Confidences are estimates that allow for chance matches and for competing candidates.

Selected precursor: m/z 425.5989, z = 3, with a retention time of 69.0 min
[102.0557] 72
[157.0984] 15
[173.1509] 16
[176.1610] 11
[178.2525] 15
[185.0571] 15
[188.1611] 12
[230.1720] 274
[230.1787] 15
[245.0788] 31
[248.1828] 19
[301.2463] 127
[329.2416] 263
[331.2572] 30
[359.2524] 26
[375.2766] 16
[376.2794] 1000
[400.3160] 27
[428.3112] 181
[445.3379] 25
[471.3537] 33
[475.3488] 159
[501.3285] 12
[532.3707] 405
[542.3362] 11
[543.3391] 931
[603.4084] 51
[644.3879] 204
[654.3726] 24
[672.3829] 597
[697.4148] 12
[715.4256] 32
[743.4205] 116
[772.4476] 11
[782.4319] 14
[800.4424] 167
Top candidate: [+229.1629]-VVDEAGVK[+229.1629]
How sure: 0.99
Next best: nothing close
Chemical formula: C51[13C]8H101N11[15N]2O17
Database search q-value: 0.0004
Source protein: Large ribosomal subunit protein uL10 (rplJ, B8G1V2)
Precursor neutral mass: 1273.775 Da
Interpreted peaks:
102.0557 → E immonium
157.0984 → internal GV
230.1720 → cleaved tag
245.0788 → internal DE
301.2463 → a1+
329.2416 → b1+
359.2524 → y1-NH3+
376.2794 → y1+
400.3160 → a2+
428.3112 → b2+
475.3488 → y2+
532.3707 → y3+
543.3391 → b3+
603.4084 → y4+
644.3879 → a4+
654.3726 → b4-H2O+
672.3829 → b4+
715.4256 → y5-NH3+
743.4205 → b5+
772.4476 → a6+
782.4319 → b6-H2O+
800.4424 → b6+

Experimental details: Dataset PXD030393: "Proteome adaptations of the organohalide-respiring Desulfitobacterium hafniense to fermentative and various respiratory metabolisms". The origin of the sample is Desulfitobacterium hafniense DCB-2. Experimental condition: strain: DCB-2; material: cells; extract: OFF-Gel peptide fraction; fraction: 02. Proteolysis was carried out with trypsin. Spectra were acquired by HCD fragmentation; the instrument was Orbitrap Fusion Lumos.